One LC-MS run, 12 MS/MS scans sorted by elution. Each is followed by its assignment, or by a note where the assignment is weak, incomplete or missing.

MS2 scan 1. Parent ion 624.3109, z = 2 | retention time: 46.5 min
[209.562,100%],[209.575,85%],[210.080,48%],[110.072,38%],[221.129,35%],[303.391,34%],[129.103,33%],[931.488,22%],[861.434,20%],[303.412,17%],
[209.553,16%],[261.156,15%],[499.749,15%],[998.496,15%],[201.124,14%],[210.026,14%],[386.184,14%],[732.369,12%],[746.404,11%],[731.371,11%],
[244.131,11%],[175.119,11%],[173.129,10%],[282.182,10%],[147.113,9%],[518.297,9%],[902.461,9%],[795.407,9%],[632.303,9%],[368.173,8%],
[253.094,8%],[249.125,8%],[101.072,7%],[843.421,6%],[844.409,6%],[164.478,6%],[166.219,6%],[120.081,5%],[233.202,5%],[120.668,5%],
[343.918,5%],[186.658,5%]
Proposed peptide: TFHDLDKENK via the M+1 peak
How sure: 0.99
Formula: C54H83N15O19
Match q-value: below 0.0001
Protein's organism: Drosophila melanogaster
Residues the ladder does not order: T1-F2, L5-D6, K7-E8
Fragment assignments: 147.113 = y1, 261.156 = y2, 518.297 = y4, 746.404 = y6, 861.434 = y7, 998.496 = y8, 499.749 = y8^2, 249.125 = b2, 386.184 = b3, 129.103 = y1-18, 244.131 = y2-17, 843.421 = y7-18, 844.409 = y7-17, 368.173 = b3-18, 221.129 = a2, 110.072 = immonium H, 120.081 = immonium F

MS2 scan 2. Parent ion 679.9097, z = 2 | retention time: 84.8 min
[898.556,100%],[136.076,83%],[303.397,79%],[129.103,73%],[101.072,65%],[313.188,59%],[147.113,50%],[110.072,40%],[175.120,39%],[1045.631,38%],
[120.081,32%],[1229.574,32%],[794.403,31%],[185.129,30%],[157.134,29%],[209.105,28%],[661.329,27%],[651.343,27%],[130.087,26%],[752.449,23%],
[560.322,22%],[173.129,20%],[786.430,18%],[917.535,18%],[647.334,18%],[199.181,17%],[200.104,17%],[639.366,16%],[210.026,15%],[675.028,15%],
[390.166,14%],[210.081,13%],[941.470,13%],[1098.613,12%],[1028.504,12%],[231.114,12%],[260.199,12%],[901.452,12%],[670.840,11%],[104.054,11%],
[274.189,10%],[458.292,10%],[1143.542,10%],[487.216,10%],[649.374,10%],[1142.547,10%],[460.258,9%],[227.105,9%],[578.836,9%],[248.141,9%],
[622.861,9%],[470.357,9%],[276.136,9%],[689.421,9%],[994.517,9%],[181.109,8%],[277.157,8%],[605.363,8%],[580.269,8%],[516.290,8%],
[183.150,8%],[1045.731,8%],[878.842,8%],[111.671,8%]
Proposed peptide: IAQFPIKHYIK via the M+1 peak
How sure: 0.99
Formula: C67H104N16O14
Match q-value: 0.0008
Protein's organism: Drosophila melanogaster
Residues the ladder does not order: P5-K7, H8-Y9
Fragment assignments: 147.113 = y1, 260.199 = y2, 560.322 = y4, 898.556 = y7, 1045.631 = y8, 622.861 = y10^2, 185.129 = b2, 313.188 = b3, 460.258 = b4, 1098.613 = b9, 129.103 = y1-18, 130.087 = y1-17, 578.836 = y9-17^2, 917.535 = b8-18, 157.134 = a2, 200.104 = int(AQ), 248.141 = int(QF-28), 276.136 = int(QF), 277.157 = int(YI), 639.366 = int(PIKHY), 752.449 = int(PIKHYI), 101.072 = immonium Q, 110.072 = immonium H, 120.081 = immonium F, 136.076 = immonium Y

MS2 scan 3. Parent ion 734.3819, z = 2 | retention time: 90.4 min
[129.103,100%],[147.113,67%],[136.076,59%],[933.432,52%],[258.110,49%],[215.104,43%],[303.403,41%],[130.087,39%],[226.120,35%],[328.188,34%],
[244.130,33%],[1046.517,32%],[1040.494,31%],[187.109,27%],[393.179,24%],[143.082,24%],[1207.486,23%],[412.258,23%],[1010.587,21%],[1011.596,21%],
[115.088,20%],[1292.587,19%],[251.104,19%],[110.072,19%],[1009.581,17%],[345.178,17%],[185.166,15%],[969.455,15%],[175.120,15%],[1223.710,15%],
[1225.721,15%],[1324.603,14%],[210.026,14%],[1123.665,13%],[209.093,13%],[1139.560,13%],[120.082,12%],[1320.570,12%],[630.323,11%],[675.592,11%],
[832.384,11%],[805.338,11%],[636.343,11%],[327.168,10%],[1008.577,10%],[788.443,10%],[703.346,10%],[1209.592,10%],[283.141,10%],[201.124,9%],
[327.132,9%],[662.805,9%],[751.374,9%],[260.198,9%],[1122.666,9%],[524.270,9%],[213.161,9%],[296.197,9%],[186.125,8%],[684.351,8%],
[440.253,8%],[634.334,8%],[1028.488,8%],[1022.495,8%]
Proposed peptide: DVLVANTTETEFK via the M+1 peak
How sure: 0.99
Formula: C64H103N15O24
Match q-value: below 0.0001
Protein's organism: Drosophila melanogaster
Residues the ladder does not order: D1-V2, N6-E9, T10-F12
Fragment assignments: 147.113 = y1, 524.270 = y4, 969.455 = y8, 1040.494 = y9, 1139.560 = y10, 215.104 = b2, 328.188 = b3, 129.103 = y1-18, 130.087 = y1-17, 187.109 = a2, 120.082 = immonium F

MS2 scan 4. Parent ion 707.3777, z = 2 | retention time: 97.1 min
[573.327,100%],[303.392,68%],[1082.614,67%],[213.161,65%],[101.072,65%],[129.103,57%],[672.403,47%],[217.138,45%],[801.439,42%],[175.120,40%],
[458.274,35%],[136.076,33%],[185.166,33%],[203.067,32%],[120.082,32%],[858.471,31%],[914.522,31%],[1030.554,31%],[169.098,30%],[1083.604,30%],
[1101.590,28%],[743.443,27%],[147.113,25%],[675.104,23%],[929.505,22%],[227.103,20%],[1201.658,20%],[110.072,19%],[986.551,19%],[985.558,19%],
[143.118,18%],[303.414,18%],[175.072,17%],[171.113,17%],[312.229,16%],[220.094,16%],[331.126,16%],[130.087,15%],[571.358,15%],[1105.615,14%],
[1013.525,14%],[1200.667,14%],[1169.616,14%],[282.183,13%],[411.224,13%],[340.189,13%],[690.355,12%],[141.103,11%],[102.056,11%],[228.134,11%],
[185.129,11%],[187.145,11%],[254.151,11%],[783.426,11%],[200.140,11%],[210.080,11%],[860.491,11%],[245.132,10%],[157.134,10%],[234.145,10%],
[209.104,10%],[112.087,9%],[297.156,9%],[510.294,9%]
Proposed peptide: SDQPAIEVPELSK via the M+1 peak
How sure: 0.90
Formula: C61H101N15O23
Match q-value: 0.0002
Protein's organism: Drosophila melanogaster
Residues the ladder does not order: S1-D2, E7-V8, P9-L11
Fragment assignments: 147.113 = y1, 234.145 = y2, 573.327 = y5, 801.439 = y7, 914.522 = y8, 985.558 = y9, 1082.614 = y10, 203.067 = b2, 331.126 = b3, 129.103 = y1-18, 130.087 = y1-17, 783.426 = y7-18, 175.072 = a2, 282.183 = int(PAI), 297.156 = int(QPA), 340.189 = int(PEL), 411.224 = int(PAIE), 510.294 = int(PAIEV), 101.072 = immonium Q, 102.056 = immonium E

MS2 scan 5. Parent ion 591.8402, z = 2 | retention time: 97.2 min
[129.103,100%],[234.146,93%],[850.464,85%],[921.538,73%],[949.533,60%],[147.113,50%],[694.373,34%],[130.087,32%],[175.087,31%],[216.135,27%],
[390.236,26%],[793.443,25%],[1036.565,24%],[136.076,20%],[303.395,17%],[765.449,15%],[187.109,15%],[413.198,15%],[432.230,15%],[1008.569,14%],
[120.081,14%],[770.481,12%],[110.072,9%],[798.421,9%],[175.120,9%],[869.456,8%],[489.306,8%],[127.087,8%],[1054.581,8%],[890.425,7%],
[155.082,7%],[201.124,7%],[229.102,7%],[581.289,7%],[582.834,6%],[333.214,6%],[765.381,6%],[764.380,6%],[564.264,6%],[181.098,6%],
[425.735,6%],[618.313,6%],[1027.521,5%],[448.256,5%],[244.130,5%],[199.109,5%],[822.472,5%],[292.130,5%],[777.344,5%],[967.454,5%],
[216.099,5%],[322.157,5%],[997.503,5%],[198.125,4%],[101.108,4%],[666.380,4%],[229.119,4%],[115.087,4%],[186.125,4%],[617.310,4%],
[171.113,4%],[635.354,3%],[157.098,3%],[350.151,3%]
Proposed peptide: C[Pyro-carbamidomethyl]IRPALVGVSK
How sure: 0.70
Fragment assignments: 147.113 = y1, 234.146 = y2, 333.214 = y3, 390.236 = y4, 489.306 = y5, 770.481 = y8, 413.198 = b3, 581.289 = b5, 694.373 = b6, 793.443 = b7, 850.464 = b8, 425.735 = b8^2, 949.533 = b9, 1036.565 = b10, 129.103 = y1-18, 130.087 = y1-17, 216.135 = y2-18, 564.264 = b5-17, 229.102 = a2, 666.380 = a6, 765.449 = a7, 822.472 = a8, 921.538 = a9, 1008.569 = a10, 582.834 = p-18^2, 157.098 = int(VG), 187.109 = int(VS), 244.130 = int(GVS), 101.108 = immonium K

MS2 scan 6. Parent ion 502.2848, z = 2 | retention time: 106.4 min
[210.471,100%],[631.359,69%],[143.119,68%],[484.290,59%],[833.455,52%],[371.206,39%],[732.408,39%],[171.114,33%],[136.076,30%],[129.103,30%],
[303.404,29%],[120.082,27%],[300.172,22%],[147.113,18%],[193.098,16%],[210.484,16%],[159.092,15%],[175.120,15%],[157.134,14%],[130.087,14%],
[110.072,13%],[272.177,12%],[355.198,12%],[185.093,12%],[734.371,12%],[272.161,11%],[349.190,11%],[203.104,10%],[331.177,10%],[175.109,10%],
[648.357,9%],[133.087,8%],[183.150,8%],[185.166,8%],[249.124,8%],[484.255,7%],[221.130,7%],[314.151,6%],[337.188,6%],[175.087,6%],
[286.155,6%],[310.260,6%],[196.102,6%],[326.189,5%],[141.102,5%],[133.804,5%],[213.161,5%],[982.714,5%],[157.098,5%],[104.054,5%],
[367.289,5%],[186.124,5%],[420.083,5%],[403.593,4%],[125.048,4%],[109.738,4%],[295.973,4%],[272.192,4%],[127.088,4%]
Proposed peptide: GITTFIVD[Dehydrated]R
How sure: 0.90
Formula: C46H74N12O13
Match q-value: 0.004
Residues the ladder does not order: G1-I2, V7-D8
Fragment assignments: 175.120 = y1, 371.206 = y3, 484.290 = y4, 631.359 = y5, 732.408 = y6, 833.455 = y7, 171.114 = b2, 272.161 = b3, 355.198 = b4-18, 143.119 = a2, 175.109 = int(TT-28), 185.093 = int(TT-18), 185.166 = int(IV-28), 203.104 = int(TT), 213.161 = int(IV), 221.130 = int(TF-28), 249.124 = int(TF), 120.082 = immonium F

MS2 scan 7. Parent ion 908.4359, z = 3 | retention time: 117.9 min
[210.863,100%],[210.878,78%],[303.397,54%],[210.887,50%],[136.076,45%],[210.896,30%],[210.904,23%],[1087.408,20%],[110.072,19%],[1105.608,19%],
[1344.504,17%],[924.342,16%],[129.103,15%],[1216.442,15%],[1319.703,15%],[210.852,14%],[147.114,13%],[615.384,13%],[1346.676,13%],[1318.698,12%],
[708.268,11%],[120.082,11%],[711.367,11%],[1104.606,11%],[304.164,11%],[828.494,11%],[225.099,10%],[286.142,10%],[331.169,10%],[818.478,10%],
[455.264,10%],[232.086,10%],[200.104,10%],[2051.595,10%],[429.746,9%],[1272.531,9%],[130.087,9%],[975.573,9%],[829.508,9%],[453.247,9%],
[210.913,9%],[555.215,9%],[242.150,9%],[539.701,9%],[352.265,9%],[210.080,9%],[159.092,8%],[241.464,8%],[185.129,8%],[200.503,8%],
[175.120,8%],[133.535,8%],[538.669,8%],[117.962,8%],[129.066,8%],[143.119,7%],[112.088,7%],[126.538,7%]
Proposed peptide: LAQAALPEGVSLQVQEYTDDC[Carbamidomethyl]EER via the M+2 peak
How sure: 0.90
Formula: C114H181N31O44S
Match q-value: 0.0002
Protein's organism: Drosophila melanogaster
Residues the ladder does not order: L1-A2, Q3-A5, L6-V14, T18-D19, D20-E22
Fragment assignments: 175.120 = y1, 304.164 = y2, 708.268 = y5, 924.342 = y7, 1087.408 = y8, 1216.442 = y9, 1344.504 = y10, 185.129 = b2, 455.264 = b5, 112.088 = immonium R-17, 136.076 = immonium Y

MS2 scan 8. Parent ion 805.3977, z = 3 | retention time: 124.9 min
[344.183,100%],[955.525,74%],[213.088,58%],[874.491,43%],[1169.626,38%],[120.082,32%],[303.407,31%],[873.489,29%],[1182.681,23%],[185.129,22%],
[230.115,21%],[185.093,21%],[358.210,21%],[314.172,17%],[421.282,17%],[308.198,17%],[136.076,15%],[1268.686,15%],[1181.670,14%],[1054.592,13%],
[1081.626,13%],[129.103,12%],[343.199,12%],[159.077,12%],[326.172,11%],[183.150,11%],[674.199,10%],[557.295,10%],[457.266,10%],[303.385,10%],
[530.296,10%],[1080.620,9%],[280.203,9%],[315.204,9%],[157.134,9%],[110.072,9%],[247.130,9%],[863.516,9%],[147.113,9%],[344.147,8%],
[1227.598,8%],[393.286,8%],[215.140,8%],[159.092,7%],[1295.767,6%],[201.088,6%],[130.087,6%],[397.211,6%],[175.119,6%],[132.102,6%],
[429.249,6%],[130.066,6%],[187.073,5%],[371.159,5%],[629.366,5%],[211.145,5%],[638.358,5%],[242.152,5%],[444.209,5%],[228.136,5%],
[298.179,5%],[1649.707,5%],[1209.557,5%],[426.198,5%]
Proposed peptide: IDDAYGDKHLVC[Carbamidomethyl]TC[Carbamidomethyl]PPILPDL via the M+2 peak
How sure: 0.90
Formula: C106H166N26O34S2
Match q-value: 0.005
Protein's organism: Drosophila melanogaster
Residues the ladder does not order: I1-D3, A4-V11, C12-I17
Fragment assignments: 132.102 = y1, 247.130 = y2, 344.183 = y3, 457.266 = y4, 344.147 = b3, 1227.598 = b11, 326.172 = y3-18, 110.072 = immonium H, 136.076 = immonium Y

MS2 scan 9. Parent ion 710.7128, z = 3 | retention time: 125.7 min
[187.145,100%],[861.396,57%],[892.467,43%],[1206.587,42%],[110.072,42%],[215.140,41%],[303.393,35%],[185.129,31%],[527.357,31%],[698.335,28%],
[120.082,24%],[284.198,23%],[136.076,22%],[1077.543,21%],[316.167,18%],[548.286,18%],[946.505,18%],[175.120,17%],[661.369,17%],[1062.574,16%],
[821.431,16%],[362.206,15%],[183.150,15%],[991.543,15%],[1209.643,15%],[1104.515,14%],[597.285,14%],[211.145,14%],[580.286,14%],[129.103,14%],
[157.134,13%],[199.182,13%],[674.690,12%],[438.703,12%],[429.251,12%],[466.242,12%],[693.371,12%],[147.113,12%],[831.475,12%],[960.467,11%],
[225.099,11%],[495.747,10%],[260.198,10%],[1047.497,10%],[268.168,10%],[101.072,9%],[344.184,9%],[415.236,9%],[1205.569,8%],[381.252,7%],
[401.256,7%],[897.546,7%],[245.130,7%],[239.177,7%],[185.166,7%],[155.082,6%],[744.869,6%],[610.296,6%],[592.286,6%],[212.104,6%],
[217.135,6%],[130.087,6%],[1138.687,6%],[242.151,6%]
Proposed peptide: LAVLGATVGAATGSVYTMYQR via the M+1 peak
How sure: 0.99
Formula: C94H153N25O29S
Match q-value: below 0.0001
Protein's organism: Drosophila melanogaster
Residues the ladder does not order: L1-A2, L4-A11, Y19-Q20
Fragment assignments: 175.120 = y1, 466.242 = y3, 597.285 = y4, 698.335 = y5, 861.396 = y6, 960.467 = y7, 1047.497 = y8, 1104.515 = y9, 1205.569 = y10, 185.129 = b2, 284.198 = b3, 157.134 = a2, 242.151 = int(LGA), 101.072 = immonium Q, 136.076 = immonium Y

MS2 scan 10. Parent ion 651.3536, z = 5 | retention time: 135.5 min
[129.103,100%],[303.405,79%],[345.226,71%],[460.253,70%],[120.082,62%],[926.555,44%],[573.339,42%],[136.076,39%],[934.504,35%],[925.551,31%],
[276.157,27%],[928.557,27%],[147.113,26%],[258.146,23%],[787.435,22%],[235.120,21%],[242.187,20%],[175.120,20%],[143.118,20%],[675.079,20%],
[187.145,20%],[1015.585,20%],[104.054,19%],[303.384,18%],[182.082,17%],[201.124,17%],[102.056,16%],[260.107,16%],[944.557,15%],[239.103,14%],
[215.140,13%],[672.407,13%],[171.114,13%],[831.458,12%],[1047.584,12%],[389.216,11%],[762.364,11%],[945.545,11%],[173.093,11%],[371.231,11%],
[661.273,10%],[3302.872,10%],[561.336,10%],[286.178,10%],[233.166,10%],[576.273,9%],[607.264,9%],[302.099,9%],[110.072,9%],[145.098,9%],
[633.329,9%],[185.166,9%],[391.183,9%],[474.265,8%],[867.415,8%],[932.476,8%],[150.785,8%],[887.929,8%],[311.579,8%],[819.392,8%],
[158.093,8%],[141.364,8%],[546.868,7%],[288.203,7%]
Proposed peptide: LKEFDEGLVTPHLFKPSQHIFDVLDGIR via the M+2 peak
How sure: 0.85
Competing matches: LKEFDEGLVTPHLFKPSQ[Deamidated]HIFDVLDGIR via the M+1 peak, 0.10
Formula: C151H232N38O42
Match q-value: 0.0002
Protein's organism: Drosophila melanogaster
Residues the ladder does not order: L1-K2, F4-D5, V9-H19
Fragment assignments for the leading candidate: 175.120 = y1, 288.203 = y2, 345.226 = y3, 460.253 = y4, 573.339 = y5, 672.407 = y6, 787.435 = y7, 934.504 = y8, 1047.584 = y9, 242.187 = b2, 371.231 = b3, 633.329 = b5, 762.364 = b6, 819.392 = b7, 932.476 = b8, 158.093 = y1-17, 302.099 = int(DEG), 102.056 = immonium E, 110.072 = immonium H, 120.082 = immonium F

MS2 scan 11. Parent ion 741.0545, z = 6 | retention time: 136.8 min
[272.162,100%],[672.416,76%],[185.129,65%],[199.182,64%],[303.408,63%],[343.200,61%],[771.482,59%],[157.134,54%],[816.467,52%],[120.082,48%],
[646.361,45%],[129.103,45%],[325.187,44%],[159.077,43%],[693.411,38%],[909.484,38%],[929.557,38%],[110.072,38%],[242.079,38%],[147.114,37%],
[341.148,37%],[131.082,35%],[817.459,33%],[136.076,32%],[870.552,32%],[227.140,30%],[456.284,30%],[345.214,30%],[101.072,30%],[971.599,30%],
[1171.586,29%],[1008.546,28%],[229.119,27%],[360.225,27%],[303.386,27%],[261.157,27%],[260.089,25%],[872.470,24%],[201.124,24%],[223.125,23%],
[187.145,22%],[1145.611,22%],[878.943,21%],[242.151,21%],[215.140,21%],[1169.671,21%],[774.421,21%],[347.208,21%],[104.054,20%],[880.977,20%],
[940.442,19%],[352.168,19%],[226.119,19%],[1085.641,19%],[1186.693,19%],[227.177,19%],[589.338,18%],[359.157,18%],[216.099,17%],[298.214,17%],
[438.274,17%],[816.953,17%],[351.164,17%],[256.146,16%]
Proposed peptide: SALALIDGSVPWDMHRPLQESC[Carbamidomethyl]TLQLLNFHVSEPHVVNK via the M+3 peak
How sure: 0.85
Formula: C197H309N55O58S2
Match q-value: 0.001
Protein's organism: Drosophila melanogaster
Residues the ladder does not order: S1-A2, I6-L24, L26-F29, S32-E33, P34-V36
Fragment assignments: 147.114 = y1, 261.157 = y2, 131.082 = y2^2, 360.225 = y3, 693.411 = y6, 347.208 = y6^2, 909.484 = y8, 1008.546 = y9, 1145.611 = y10, 816.953 = y14^2, 880.977 = y15^2, 159.077 = b2, 272.162 = b3, 343.200 = b4, 456.284 = b5, 129.103 = y1-18, 872.470 = y15-17^2, 325.187 = b4-18, 438.274 = b5-18, 242.079 = int(DGS-18), 260.089 = int(DGS), 298.214 = int(LAL), 359.157 = int(DGSV), 101.072 = immonium Q, 104.054 = immonium M, 110.072 = immonium H, 120.082 = immonium F, 817.459 = y14^2 iso1

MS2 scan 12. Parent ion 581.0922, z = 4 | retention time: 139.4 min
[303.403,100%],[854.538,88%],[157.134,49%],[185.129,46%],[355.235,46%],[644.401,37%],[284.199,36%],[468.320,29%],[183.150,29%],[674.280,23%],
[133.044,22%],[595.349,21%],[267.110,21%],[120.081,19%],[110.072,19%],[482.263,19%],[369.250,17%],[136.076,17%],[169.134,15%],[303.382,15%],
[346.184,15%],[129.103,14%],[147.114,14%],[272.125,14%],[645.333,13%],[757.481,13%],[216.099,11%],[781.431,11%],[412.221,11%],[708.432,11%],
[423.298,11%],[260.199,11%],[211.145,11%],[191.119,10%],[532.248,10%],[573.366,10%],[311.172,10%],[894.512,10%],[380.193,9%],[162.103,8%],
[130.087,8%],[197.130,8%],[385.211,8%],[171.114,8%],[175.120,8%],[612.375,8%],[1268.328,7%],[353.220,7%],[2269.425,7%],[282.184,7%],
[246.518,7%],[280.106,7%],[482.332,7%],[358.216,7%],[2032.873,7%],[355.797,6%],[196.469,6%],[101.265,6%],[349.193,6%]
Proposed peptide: ALVAIITNPVNTC[Carbamidomethyl]VPIAAEILK via the M+1 peak
How sure: 0.85
Formula: C105H182N26O30S
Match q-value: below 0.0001
Protein's organism: Drosophila melanogaster
Residues the ladder does not order: A1-L2, I6-V14, A18-I20
Fragment assignments: 147.114 = y1, 260.199 = y2, 573.366 = y5, 644.401 = y6, 757.481 = y7, 854.538 = y8, 185.129 = b2, 284.199 = b3, 355.235 = b4, 468.320 = b5, 129.103 = y1-18, 130.087 = y1-17, 157.134 = a2, 272.125 = int(AAE), 282.184 = int(PIA), 311.172 = int(NPV), 353.220 = int(PIAA), 385.211 = int(IAAE), 412.221 = int(TNPV), 482.263 = int(PIAAE), 595.349 = int(PIAAEI), 133.044 = immonium C(cam)

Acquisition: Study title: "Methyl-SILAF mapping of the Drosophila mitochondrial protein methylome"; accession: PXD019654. The sample was prepared from Drosophila melanogaster. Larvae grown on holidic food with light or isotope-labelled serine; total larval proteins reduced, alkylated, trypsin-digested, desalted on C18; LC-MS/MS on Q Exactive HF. Protein digestion was performed with trypsin. Fragmentation = HCD.